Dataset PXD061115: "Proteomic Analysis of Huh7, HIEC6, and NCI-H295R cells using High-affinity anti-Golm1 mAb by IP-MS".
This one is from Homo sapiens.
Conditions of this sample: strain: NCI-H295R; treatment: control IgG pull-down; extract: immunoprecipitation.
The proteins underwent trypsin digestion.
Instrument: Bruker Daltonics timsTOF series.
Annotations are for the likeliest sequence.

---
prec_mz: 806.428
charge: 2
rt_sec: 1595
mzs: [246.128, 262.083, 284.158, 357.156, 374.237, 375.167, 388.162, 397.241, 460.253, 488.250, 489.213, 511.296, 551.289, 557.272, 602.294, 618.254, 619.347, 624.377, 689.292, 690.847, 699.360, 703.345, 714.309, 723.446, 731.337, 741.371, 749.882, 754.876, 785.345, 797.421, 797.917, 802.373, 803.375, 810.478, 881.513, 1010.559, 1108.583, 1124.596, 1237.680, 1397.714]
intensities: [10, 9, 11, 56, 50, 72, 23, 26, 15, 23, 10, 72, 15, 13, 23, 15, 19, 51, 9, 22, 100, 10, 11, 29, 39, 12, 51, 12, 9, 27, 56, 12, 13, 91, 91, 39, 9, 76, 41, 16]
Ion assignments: y12^2 at 699.360; y8 at 881.513; y7 at 810.478; y10 at 1124.596; b3 at 375.167; y4 at 511.296; p-17^2 at 797.917; b3-18 at 357.156; y5 at 624.377; y13^2 at 749.882; y3 at 374.237; y11 at 1237.680; y9 at 1010.559; b6 at 731.337; y6 at 723.446; p-18^2 at 797.421; b5 at 602.294; b4 at 488.250; internal C[Carbamidomethyl]LN at 388.162; y12-17^2 at 690.847; y11^2 at 619.347; y12 at 1397.714; a4 at 460.253; y13-17^2 at 741.371; b7 at 802.373; b6-17 at 714.309; internal TC[Carbamidomethyl]LN at 489.213; b7-17 at 785.345; internal TC[Carbamidomethyl] at 262.083
Suggested sequence: LTC[Carbamidomethyl]LNEASVLHNLK
Probability: 0.99
Theoretical neutral mass: 1610.8450 Da
Cleavages seen: 11 of 13
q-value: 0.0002
Cleavage: one end was not made by the enzyme